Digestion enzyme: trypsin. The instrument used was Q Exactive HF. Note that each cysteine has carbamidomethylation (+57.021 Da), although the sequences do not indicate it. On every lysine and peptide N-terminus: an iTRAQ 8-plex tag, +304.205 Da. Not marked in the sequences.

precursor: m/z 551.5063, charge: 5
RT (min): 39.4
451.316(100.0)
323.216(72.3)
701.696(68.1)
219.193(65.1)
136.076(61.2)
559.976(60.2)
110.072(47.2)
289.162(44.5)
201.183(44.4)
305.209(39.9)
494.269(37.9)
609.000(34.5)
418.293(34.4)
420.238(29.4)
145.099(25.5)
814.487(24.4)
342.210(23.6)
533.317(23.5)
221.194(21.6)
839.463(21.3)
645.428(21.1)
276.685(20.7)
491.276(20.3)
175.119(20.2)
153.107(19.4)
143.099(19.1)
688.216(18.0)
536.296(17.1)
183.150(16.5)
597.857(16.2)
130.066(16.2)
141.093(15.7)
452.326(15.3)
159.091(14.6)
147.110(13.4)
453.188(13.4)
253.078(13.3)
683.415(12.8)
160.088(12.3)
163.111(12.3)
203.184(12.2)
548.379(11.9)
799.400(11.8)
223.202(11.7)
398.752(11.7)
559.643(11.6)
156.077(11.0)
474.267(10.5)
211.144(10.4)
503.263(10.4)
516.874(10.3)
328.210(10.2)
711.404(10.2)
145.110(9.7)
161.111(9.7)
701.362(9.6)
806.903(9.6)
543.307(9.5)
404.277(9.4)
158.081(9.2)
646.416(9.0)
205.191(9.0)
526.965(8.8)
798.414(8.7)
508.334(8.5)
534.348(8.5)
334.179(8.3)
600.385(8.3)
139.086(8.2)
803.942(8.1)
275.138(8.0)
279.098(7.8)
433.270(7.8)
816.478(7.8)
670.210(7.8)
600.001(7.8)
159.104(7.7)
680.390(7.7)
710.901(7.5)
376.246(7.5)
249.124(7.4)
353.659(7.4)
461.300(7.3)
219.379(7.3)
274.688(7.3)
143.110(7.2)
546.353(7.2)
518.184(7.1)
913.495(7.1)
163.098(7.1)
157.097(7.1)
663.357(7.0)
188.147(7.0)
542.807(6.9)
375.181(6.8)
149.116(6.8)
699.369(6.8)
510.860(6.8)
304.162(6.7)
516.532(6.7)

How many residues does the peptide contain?
Its length is 15 residues.

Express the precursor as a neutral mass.
2752.495 Da, which is the difference m/z − 1.00728 multiplied by 5.

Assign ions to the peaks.
451.316: y1
276.685: y2²⁺
376.246: b1
491.276: b2
597.857: b5²⁺
710.901: b7²⁺
474.267: b7³⁺
803.942: b8²⁺
536.296: b8³⁺
839.463: b9²⁺
559.976: b9³⁺
609.000: b10³⁺
663.357: b11³⁺
701.696: b12³⁺
534.348: y2-H2O
136.076: Imm-Y
159.091: Imm-W
711.404: b7²⁺ 13C

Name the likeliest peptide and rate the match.
1. ADKRDPEWAFYDVTK: 0.99